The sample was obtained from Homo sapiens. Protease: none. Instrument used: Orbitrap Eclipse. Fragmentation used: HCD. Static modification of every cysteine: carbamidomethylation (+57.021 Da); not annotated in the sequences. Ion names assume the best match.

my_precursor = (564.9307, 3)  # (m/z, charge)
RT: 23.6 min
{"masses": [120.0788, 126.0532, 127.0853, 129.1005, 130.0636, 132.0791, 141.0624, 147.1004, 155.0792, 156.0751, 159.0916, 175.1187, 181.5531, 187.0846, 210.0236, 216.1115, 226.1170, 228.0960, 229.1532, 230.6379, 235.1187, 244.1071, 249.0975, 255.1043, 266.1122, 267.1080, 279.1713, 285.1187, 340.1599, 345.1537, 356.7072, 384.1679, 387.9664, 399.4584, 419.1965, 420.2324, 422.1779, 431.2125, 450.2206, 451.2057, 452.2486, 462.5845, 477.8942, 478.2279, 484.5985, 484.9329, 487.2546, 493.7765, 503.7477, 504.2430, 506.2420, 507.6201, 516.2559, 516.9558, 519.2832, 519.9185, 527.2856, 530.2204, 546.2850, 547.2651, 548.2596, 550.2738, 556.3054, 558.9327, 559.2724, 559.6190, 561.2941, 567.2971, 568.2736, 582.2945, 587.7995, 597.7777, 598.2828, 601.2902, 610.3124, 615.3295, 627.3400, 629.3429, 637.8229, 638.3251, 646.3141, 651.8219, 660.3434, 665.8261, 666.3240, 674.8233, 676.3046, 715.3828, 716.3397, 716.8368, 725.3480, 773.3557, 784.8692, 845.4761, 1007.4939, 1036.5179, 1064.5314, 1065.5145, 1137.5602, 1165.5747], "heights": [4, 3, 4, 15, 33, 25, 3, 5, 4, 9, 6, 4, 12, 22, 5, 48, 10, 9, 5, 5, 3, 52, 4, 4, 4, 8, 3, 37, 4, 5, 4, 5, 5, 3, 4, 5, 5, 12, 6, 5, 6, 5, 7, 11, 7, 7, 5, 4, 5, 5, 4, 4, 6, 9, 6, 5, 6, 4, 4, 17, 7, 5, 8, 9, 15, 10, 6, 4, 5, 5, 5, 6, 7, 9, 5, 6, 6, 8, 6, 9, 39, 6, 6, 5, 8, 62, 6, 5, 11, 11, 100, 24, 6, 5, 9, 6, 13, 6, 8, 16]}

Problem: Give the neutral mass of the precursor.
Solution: Evaluating 3 × (m/z − 1.00728) gives 1691.770 Da.

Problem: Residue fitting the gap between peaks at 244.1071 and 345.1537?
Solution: Gap: 101.0466 | Match: threonine (T) | Residue mass: 101.0477

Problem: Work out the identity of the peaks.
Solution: 285.1187 [y(2)], 422.1779 [y(3)], 255.1043 [y(4)++], 503.7477 [y(9)++], 597.7777 [y(11)++], 646.3141 [y(12)++], 674.8233 [y(13)++], 725.3480 [y(14)++], 244.1071 [b(2)], 345.1537 [b(3)], 773.3557 [b(15)++], 267.1080 [y(2)-H2O], 665.8261 [y(13)-H2O++], 716.3397 [y(14)-H2O++], 716.8368 [y(14)-NH3++], 384.1679 [b(4)-H2O], 216.1115 [a(2)], 558.9327 [precursor-H2O+++], 159.0916 [imm W], 559.2724 [precursor-H2O+++ isotope], 598.2828 [y(11)++ isotope]

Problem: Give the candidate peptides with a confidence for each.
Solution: GWTGPSTGVRQGSHHE (prob. 99%)

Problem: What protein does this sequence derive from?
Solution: Filaggrin (FLG, P20930), residues 808 to 823.

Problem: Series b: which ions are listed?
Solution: b2, b3 and b15.